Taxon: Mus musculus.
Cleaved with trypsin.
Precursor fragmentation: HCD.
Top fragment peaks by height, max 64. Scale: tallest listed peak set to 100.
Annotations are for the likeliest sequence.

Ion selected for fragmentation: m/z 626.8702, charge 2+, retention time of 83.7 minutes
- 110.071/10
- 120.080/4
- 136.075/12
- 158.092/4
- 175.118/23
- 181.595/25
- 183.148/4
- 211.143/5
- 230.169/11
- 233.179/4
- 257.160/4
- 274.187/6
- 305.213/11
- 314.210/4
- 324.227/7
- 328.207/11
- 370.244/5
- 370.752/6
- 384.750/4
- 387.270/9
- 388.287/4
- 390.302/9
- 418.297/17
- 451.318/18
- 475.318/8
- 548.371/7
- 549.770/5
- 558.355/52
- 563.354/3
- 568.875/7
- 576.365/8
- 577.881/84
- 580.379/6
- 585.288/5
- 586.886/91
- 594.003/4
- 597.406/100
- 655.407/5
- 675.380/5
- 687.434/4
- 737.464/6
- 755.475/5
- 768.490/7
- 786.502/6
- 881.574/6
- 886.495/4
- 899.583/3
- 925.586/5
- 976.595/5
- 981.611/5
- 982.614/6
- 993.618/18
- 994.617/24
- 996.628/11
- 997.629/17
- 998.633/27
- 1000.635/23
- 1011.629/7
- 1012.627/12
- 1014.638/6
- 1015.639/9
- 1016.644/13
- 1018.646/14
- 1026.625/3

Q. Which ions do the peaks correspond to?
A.
y1 +R	175.12
y2 +V	274.19
y3 +L	387.27
y5 +PL	597.41
b1 +[+304.2071]-L	418.30
b2 +G	475.32
y1-NH3	158.09
y2-NH3	257.16
y3-NH3	370.24
y5-NH3	580.38
y7-H3PO4	737.46
b3-H3PO4	558.36
b4-H3PO4	655.41
b5-H3PO4	768.49
b6-H3PO4	881.57
a1	390.30
precursor-H3PO4^2+	577.88
int. PL-CO	183.15
int. PL	211.14
int. PLL	324.23
tag ion	305.21

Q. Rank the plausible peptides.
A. [+304.2071]-LGT[+79.9663]PLLVR
Confidence: confident
Other possibilities: none